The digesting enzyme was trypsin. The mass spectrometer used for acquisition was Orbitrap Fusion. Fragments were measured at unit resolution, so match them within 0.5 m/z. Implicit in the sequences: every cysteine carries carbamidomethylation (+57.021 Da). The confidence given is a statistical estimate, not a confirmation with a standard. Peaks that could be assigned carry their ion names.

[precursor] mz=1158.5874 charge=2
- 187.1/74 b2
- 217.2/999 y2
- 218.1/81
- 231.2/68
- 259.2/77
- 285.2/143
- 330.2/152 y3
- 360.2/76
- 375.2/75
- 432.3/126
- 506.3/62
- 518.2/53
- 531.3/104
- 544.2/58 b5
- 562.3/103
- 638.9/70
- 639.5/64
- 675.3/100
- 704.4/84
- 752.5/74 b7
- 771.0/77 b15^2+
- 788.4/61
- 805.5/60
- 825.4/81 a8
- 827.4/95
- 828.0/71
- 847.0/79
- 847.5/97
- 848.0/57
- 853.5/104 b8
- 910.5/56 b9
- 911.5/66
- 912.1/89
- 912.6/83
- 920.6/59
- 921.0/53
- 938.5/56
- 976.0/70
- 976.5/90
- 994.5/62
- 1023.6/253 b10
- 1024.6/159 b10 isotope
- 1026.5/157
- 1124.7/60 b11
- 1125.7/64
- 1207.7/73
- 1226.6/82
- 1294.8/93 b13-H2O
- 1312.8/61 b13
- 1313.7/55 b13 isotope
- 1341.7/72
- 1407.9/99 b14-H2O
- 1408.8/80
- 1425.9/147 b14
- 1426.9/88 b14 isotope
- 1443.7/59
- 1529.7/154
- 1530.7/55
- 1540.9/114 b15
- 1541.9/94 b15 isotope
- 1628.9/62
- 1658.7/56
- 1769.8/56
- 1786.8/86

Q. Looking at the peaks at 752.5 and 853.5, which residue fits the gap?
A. For a gap of 101.0, the match is threonine (T), with residue mass 101.0.

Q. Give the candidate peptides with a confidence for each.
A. SVFPIHATGITSTIDSTEELPT 0.99

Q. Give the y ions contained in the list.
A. y2 and y3.